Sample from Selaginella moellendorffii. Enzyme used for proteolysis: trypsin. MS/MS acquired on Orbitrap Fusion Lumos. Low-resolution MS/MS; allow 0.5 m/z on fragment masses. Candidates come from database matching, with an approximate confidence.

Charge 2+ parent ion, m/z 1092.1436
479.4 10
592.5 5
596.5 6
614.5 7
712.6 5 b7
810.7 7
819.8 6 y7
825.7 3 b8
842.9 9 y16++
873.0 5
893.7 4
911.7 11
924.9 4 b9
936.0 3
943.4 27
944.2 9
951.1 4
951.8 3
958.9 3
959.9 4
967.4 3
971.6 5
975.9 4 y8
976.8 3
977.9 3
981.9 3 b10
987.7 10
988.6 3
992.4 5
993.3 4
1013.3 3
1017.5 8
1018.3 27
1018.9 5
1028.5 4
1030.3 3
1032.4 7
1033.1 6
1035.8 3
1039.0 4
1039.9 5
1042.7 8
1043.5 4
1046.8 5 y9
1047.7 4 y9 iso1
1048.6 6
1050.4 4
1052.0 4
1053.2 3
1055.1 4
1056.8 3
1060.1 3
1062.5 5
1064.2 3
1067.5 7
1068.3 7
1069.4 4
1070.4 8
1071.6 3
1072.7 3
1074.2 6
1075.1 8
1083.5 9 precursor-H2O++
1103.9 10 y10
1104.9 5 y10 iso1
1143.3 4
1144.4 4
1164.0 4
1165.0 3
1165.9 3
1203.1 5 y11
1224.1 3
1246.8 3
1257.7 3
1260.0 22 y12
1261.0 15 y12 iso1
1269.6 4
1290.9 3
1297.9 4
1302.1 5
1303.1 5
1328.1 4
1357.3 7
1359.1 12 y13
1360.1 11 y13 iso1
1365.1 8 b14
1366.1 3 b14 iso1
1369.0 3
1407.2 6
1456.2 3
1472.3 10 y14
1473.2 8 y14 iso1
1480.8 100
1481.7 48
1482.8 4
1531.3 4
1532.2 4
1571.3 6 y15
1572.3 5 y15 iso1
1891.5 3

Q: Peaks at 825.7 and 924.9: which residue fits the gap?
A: Taking the difference yields 99.2, in agreement with valine (V), residue mass 99.1.

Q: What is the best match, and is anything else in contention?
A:
* ELAADIVIVGVGARPLTTLFK - almost certain, 99%